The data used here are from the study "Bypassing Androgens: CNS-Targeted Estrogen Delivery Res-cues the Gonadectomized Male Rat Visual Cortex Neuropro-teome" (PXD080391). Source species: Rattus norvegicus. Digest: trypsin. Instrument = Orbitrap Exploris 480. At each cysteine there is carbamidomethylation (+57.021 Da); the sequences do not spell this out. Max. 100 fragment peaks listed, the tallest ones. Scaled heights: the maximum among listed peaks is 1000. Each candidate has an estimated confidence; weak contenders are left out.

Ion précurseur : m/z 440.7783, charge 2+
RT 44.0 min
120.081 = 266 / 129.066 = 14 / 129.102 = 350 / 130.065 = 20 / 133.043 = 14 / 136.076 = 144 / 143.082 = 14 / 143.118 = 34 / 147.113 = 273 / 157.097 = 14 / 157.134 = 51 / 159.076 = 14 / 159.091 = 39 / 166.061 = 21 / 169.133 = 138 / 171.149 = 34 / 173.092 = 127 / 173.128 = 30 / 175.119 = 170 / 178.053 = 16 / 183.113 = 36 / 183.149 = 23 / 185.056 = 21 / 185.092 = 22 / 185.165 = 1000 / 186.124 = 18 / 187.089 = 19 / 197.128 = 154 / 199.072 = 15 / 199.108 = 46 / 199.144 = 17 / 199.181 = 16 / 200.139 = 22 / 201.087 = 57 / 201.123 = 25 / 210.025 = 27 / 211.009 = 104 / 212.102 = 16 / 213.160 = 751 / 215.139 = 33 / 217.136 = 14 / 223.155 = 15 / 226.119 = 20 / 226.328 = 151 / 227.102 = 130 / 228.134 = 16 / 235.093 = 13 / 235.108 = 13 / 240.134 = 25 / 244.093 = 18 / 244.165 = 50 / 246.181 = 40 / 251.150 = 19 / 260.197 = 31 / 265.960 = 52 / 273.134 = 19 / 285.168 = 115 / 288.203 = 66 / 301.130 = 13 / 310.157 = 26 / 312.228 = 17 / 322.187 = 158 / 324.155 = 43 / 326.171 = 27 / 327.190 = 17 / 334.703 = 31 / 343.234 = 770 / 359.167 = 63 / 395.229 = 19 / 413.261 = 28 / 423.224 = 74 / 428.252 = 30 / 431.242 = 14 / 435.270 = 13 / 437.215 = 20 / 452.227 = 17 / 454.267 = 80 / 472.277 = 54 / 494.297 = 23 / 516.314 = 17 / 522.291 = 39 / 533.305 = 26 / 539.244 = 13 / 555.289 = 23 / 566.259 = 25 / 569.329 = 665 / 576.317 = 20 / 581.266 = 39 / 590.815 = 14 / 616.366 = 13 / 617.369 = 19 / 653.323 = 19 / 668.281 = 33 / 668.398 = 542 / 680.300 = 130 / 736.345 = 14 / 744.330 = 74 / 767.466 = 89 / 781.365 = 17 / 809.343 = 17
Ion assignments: 129.10 y1-H2O; 147.11 y1; 169.13 internal VP-CO; 171.15 internal VV-CO; 185.17 a2; 197.13 internal VP; 199.11 internal PE-CO; 199.14 internal VV; 213.16 b2; 227.10 internal PE; 246.18 y2; 285.17 y5^2; 312.23 b3; 324.16 internal PEP; 326.17 internal VPE; 334.70 y6^2; 343.23 y3; 423.22 internal VPEP; 454.27 y4-H2O; 472.28 y4; 569.33 y5; 617.37 b6-H2O; 668.40 y6; 767.47 y7
Call: LVVPEPVK (very strong)
Mods: none
Elemental formula: C42H73N9O11
Error: -1.0 ppm
Explained intensity: 65%
Backbone bonds with an ion: 7 of 7
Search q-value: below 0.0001
Precursor neutral mass: 879.542 Da
Order not shown by the fragments: none